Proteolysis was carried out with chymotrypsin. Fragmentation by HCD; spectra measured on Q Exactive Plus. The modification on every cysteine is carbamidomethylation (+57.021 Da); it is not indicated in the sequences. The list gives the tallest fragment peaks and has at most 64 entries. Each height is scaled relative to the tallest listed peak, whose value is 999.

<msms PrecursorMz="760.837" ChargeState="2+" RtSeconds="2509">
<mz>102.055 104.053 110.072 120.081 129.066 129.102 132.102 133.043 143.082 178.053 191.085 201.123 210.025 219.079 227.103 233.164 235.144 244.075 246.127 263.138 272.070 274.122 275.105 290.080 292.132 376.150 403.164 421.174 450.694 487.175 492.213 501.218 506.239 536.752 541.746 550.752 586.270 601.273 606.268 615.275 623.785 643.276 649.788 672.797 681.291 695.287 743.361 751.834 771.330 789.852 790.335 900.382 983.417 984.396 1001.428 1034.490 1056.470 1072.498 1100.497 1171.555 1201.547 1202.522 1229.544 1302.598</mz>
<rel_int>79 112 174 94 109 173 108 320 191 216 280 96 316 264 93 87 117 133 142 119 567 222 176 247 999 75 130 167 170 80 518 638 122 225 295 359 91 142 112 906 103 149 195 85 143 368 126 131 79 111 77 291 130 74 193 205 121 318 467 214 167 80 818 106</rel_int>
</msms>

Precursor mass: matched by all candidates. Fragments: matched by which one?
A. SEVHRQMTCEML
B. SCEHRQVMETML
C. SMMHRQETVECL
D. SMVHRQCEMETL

SMMHRQETVECL (C). Matches among the b and y ions: 3 for A, 3 for B, 19 for C and 4 for D.

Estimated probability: 0.99
Labelled peaks: y1 132.102, y2 292.132, y3 421.174, y8 1034.490, y9 1171.555, y10 1302.598, b2 219.079, b4 487.175, b5 643.276, b6 771.330, b7 900.382, b7²⁺ 450.694, b8 1001.428, b8²⁺ 501.218, b9 1100.497, b9²⁺ 550.752, b10 1229.544, b10²⁺ 615.275, b11²⁺ 695.287, y2-H2O 274.122, y3-H2O 403.164, b8-H2O 983.417, b8-NH3 984.396, b8-H2O²⁺ 492.213, b9-H2O²⁺ 541.746, b10-H2O²⁺ 606.268, a2 191.085, a9 1072.498, a10 1201.547, parent-H2O²⁺ 751.834, int TV 201.123, int EC-H2O 272.070, int EC 290.080, E immonium 102.055, M immonium 104.053, H immonium 110.072, C(cam) immonium 133.043